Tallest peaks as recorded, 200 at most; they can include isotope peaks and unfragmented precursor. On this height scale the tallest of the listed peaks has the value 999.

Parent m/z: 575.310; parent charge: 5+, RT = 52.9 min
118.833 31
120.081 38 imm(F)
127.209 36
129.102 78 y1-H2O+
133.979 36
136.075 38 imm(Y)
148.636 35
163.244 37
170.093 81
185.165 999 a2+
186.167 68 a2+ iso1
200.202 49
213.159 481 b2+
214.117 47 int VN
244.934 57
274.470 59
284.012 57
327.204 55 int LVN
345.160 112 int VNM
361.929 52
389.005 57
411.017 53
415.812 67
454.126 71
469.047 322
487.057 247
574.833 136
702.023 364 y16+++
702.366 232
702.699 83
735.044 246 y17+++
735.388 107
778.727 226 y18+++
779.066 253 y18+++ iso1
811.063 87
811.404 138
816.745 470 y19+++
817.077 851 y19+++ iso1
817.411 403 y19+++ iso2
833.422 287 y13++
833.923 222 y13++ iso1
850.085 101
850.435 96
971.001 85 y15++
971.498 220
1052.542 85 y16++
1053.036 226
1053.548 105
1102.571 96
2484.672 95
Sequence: LVLVNMVYFKGQWDREFKKENTK - probable
PTMs: none
Formula: C133H206N34O35S
Calculated monoisotopic mass: 2871.5106 Da
Cleavages seen: 7 of 22
From protein: Serpin B13 (SERPINB13, Q9UIV8)
Protein positions: 175-197
Observed mass: 2871.514 Da
Order not shown by the fragments: L1-V2, L3-V4, F9-K10, G11-K23

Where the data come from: The biological material was derived from Homo sapiens. The enzyme used for digestion was trypsin. Spectra were acquired by HCD fragmentation.